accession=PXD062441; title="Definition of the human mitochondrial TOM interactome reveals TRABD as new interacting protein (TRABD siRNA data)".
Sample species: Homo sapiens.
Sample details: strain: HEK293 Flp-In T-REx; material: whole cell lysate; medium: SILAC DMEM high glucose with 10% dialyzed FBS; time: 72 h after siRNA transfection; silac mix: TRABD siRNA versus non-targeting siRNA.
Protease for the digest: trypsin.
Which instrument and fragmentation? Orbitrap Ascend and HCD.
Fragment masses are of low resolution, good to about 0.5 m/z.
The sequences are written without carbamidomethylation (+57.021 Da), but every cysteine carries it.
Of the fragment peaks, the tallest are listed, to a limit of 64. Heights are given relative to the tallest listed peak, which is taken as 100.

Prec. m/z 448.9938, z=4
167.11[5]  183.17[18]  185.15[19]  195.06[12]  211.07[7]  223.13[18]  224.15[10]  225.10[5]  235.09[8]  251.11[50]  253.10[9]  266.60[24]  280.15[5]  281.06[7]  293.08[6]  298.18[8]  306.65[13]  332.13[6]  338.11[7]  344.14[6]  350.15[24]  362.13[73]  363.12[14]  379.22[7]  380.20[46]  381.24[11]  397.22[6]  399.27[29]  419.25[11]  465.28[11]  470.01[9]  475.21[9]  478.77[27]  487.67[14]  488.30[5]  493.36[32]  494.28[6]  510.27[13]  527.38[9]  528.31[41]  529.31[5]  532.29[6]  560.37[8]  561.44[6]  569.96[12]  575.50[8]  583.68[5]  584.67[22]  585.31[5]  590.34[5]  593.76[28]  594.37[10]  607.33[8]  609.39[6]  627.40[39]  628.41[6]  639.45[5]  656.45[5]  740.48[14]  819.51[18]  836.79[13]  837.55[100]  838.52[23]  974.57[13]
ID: HLEINPDHPIVETLR[+10.0083] (prob. 0.99)
Molecular formula: C73[13C]6H127N19[15N]4O24 | Precursor error: -2.6 ppm | Bond coverage: 12 of 14 | Organism: Homo sapiens | Measured neutral mass: 1791.946 Da
Fragment matches:
167.11 → y(1)-H2O
185.15 → y(1)
223.13 → a(2)
251.11 → b(2)
280.15 → y(2)-H2O
298.18 → y(2)
362.13 → b(3)-H2O
363.12 → b(3)-H2O iso1
380.20 → b(3)
399.27 → y(3)
419.25 → y(7)^2
465.28 → a(4)
475.21 → b(4)-H2O
478.77 → b(8)^2 or y(8)-H2O^2
487.67 → y(8)^2
493.36 → b(4)
494.28 → b(4) iso1
510.27 → y(4)-H2O
527.38 → b(9)^2
528.31 → y(4)
529.31 → y(4) iso1
590.34 → b(5)-NH3
593.76 → y(10)^2
607.33 → b(5)
609.39 → y(5)-H2O
627.40 → y(5)
628.41 → y(5) iso1
740.48 → y(6)
837.55 → y(7)
838.52 → y(7) iso1
974.57 → y(8)